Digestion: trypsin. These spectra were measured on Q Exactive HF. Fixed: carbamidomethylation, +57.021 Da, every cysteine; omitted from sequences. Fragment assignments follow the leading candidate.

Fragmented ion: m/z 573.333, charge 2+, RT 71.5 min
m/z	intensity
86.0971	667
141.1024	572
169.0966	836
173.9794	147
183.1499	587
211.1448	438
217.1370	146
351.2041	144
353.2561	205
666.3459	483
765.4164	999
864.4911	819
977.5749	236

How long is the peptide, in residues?
It has 11 residues.

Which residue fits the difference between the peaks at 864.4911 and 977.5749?
The residue mass of leucine or isoleucine (L/I) is 113.0841, which matches the gap of 113.0838.

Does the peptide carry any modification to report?
Nope.

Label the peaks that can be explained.
ion	m/z
imm(L/I)	86.0971
a2	141.1024
b2	169.0966
internal-PL-28	183.1499
internal-PL	211.1448
y3	351.2041
y6	666.3459
y7	765.4164
y8	864.4911
y9	977.5749

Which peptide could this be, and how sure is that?
* APLVVVSEGFK, 99%

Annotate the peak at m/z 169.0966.
Ion: b2. m/z: 169.0966. Corresponds to the first 2 residues (AP), charge 1+.

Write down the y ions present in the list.
y3, y6, y7, y8 and y9.